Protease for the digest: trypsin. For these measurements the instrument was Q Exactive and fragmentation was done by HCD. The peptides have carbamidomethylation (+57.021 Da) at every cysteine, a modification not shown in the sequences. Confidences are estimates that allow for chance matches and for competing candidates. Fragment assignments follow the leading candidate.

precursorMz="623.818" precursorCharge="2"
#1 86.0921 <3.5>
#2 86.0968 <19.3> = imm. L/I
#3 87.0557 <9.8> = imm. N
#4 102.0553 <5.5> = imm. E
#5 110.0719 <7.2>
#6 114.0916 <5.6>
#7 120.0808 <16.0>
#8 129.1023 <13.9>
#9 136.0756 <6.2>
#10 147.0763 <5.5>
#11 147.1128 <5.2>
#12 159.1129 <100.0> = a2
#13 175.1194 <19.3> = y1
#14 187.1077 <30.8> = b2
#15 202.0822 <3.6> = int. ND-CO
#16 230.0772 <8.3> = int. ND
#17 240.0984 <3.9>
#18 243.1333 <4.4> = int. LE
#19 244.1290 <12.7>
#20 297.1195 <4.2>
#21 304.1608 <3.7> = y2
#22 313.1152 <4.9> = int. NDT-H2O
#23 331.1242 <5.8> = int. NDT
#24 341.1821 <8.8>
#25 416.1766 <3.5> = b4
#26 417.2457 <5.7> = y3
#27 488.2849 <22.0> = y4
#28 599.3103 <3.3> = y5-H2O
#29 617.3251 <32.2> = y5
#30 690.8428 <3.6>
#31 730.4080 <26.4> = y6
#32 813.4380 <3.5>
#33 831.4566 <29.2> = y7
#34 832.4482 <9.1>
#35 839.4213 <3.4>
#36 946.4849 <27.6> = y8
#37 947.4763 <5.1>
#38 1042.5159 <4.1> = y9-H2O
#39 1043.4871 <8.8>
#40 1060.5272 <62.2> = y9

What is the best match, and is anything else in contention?
SVNDTLEALER
Estimated confidence: 0.99
Other possibilities: none

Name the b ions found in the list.
b2 and b4.

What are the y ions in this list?
y1, y2, y3, y4, y5, y6, y7, y8 and y9.